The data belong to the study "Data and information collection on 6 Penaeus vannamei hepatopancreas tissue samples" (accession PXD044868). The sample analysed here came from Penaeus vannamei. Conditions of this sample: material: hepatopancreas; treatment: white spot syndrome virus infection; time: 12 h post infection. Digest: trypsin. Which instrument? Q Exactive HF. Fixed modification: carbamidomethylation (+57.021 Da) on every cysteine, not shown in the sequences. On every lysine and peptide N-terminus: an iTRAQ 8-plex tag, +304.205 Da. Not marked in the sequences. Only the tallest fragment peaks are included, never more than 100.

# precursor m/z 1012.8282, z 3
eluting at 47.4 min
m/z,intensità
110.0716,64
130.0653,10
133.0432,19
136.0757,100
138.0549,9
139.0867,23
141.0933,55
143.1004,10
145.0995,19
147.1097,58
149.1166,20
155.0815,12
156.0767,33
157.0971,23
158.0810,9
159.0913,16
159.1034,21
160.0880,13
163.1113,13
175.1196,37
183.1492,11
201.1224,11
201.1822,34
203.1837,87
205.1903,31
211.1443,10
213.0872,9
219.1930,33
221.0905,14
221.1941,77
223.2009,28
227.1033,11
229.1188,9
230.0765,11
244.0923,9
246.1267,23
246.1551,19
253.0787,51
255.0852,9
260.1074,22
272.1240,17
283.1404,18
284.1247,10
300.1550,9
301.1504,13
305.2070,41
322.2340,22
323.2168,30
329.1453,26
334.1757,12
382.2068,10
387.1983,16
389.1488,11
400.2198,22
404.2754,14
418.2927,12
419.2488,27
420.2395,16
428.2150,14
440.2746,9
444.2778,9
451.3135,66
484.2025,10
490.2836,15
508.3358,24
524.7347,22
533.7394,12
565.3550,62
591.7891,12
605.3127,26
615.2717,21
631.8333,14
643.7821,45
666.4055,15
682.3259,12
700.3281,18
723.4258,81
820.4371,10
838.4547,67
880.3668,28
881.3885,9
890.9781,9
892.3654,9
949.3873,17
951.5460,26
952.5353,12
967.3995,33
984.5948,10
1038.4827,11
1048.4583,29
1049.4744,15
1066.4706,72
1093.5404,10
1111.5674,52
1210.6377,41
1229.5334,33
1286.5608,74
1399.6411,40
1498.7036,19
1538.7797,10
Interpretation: NADCDSVYGIVGDGVVCIDGTGGK - high, 99%
Modified residues: only the fixed ones
Formula: C113[13C]14H206N34[15N]2O45S2
Matched intensity: 44%
Bonds covered: 19 of 23
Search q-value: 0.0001
Organism: Penaeus vannamei
Observed mass: 3035.463 Da
Residues whose order the peaks leave open: C4-D5, G12-V15
Assignments: immonium C(cam) at 133.0432, immonium Y at 136.0757, int(GDG) at 230.0765, y2-NH3++ at 246.1551, int(VGD) at 272.1240, int(VGDG) at 329.1453, int(YGI) at 334.1757, int(CID) at 389.1488, b1+ at 419.2488, y1+ at 451.3135, b2+ at 490.2836, y2+ at 508.3358, y3+ at 565.3550, b3+ at 605.3127, y4+ at 666.4055, y5+ at 723.4258, y6-H2O+ at 820.4371, y6+ at 838.4547, b5+ at 880.3668, b6-H2O+ at 949.3873, y7+ at 951.5460, b6+ at 967.3995, a7+ at 1038.4827, b7-H2O+ at 1048.4583, b7+ at 1066.4706, y8-H2O+ at 1093.5404, y8+ at 1111.5674, y9+ at 1210.6377, b8+ at 1229.5334, b9+ at 1286.5608, b10+ at 1399.6411, b11+ at 1498.7036, y13+ at 1538.7797